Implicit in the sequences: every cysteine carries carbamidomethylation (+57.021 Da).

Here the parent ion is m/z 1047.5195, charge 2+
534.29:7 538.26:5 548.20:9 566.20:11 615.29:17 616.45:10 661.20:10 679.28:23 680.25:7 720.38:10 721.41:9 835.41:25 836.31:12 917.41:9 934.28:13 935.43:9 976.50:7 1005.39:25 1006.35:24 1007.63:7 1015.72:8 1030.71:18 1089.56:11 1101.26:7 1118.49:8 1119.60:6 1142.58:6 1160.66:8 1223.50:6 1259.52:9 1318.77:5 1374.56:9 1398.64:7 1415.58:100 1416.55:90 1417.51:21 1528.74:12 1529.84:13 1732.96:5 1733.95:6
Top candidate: M[Oxidation]ITGFLPAEIAVDWTSNGR
How sure: almost certain, 99%
Formula: C93H144N24O29S; Theoretical neutral mass: 2093.0252 Da; Mass error: -0.3 ppm; Share of listed intensity explained: 82%; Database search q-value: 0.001; Precursor neutral mass: 2093.024 Da; Termini: one end was not made by the enzyme; Stretches of unproven order: M1-T3, G4-F5, A8-E9, T15-R19
Fragment annotation:
534.29 7 y(5)+
538.26 5 a(5)+
548.20 9 b(5)-H2O+
566.20 11 b(5)+
615.29 17 y(11)-H2O++
616.45 10 ?
661.20 10 b(6)-H2O+
679.28 23 b(6)+
680.25 7 b(6)+ 13C
720.38 10 y(6)+
721.41 9 ?
835.41 25 y(7)+
836.31 12 y(7)+ 13C
917.41 9 y(17)++ or y(8)-NH3+
934.28 13 y(8)+
935.43 9 y(8)+ 13C
976.50 7 b(9)+
1005.39 25 y(9)+
1006.35 24 ?
1007.63 7 ?
1015.72 8 ?
1030.71 18 ?
1089.56 11 b(10)+
1101.26 7 ?
1118.49 8 y(10)+
1119.60 6 y(10)+ 13C
1142.58 6 b(11)-H2O+
1160.66 8 b(11)+
1223.50 6 ?
1259.52 9 b(12)+
1318.77 5 y(12)+
1374.56 9 b(13)+
1398.64 7 y(13)-NH3+
1415.58 100 y(13)+
1416.55 90 y(13)+ 13C
1417.51 21 ?
1528.74 12 y(14)+
1529.84 13 y(14)+ 13C
1732.96 5 y(16)+
1733.95 6 y(16)+ 13C

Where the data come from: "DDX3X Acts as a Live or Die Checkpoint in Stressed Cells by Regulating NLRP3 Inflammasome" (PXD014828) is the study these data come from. The sample was prepared from Mus musculus. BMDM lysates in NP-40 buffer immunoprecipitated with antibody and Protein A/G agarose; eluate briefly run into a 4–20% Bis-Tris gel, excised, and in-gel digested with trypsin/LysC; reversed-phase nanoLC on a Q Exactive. The sample: material: bone marrow-derived macrophages; extract: antibody immunoprecipitate, in-gel trypsin/LysC digest. Cleavage enzyme: trypsin. Mass spectrometer used: Q Exactive. Fragment masses are of low resolution, good to about 0.5 m/z.